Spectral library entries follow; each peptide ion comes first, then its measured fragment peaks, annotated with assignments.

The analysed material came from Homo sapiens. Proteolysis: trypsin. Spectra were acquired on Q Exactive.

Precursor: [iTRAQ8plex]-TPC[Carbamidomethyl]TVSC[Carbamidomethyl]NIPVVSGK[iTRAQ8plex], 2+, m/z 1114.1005
1821.951(7) <y14>
1364.740(8) <y10>
1338.630(5)
1337.655(9) <b9>
1319.625(5) <b9-18>
1252.829(5)
1225.556(6)
1224.567(12) <b8>
1003.647(7) <y7>
932.375(9)
890.558(74) <y6>
863.461(9) <b5>
845.445(6) <b5-18>
819.311(10)
764.392(7) <b4>
746.373(6) <b4-18>
694.437(20) <y4>
682.366(6)
672.375(8)
663.343(7) <b3>
654.367(5)
595.369(38) <y3>
581.319(6)
548.369(7)
508.337(23) <y2>
451.315(22) <y1>
440.195(8)
434.251(11)
433.268(9)
406.257(70) <b1>
388.246(100)
387.244(6)
378.261(7) <a1>
377.184(6)
362.268(9)
362.230(53)
362.113(6) <int. SC[Carbamidomethyl]N>
359.138(9) <int. PC[Carbamidomethyl]T>
341.127(7) <int. PC[Carbamidomethyl]T-18>
305.209(20)
304.225(5)
258.091(12)
248.070(5)
230.095(6)
223.201(7)
221.195(14)
219.193(26)
205.190(16)
203.184(30)
201.183(55)
197.129(13)
169.134(12)
163.111(8)
163.098(5)
161.110(6)
159.104(11)
149.116(11)
147.109(31)
145.110(17)
145.100(20)
143.101(30)
141.103(7)
141.093(26)
139.087(11)
ID confidence: 99%

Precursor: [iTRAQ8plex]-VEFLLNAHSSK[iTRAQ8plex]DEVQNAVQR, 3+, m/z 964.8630
1294.692(13)
1111.657(13)
1091.637(13) <b7>
1059.539(8)
1058.519(11) <y9>
1020.600(10) <b6>
943.493(25) <y8>
906.559(10) <b5>
881.512(7)
814.453(10) <y7>
793.473(17) <b4>
773.964(8)
772.476(58)
717.423(21)
716.923(20)
715.388(10) <y6>
711.405(8)
703.425(17)
702.923(16)
680.386(20) <b3>
660.880(56)
660.379(55)
631.871(22)
618.374(20)
617.872(15)
556.333(15)
548.283(11)
533.321(24) <b2>
451.316(31)
440.277(10)
404.277(45) <b1>
386.741(26)
376.281(11) <a1>
323.221(12)
305.208(26)
304.226(8)
281.125(9)
253.130(8)
235.119(16)
223.200(9)
221.194(24)
219.193(47)
209.104(13)
205.190(19)
204.087(8)
203.184(52)
201.183(100)
175.119(26) <y1>
163.111(15)
163.098(16)
162.094(8)
161.110(13)
160.088(9)
159.104(15)
149.116(13)
147.109(35)
145.110(24)
145.100(34)
143.100(45)
141.093(36)
139.087(13)
138.055(25)
124.087(59)
110.072(35) <imm H>
ID confidence: 99%